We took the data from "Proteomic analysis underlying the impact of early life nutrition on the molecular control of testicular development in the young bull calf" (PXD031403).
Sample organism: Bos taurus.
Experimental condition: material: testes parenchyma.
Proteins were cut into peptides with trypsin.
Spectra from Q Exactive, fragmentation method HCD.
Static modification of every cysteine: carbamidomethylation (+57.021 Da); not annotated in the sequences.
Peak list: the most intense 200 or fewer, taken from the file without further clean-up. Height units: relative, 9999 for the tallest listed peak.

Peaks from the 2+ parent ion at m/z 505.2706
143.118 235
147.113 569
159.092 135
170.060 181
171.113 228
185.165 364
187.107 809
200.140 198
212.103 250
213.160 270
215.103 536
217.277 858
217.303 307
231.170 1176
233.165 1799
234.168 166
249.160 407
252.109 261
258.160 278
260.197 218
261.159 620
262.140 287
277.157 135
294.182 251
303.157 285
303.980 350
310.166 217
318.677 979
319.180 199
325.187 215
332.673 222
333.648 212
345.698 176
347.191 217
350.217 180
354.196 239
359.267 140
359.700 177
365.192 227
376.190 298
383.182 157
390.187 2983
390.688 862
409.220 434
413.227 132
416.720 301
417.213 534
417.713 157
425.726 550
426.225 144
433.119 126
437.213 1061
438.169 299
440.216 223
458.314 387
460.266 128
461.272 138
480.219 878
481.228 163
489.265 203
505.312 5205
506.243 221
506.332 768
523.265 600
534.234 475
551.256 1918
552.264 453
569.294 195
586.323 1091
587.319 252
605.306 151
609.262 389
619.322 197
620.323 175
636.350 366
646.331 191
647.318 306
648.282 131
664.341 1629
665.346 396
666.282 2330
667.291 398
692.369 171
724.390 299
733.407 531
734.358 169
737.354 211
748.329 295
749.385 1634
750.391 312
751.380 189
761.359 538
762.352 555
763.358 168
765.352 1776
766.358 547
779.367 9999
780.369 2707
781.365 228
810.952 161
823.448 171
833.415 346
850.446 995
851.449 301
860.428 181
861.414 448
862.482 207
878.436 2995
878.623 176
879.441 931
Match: FLYPNIDK, probability 0.90
Modified residues: none | Molecular formula: C49H72N10O13 | Calculated monoisotopic mass: 1008.5280 Da | Share of listed intensity explained: 10% | Organism: Bos taurus | Order not shown by the fragments: F1-L2, N5-I6
Assigned peaks:
y1 147.11
a2 233.17
a2 M+1 234.17
b2 261.16
y2 262.14
y4 489.27
y5-NH3 569.29
y5 586.32
y6 749.39
y6 M+1 750.39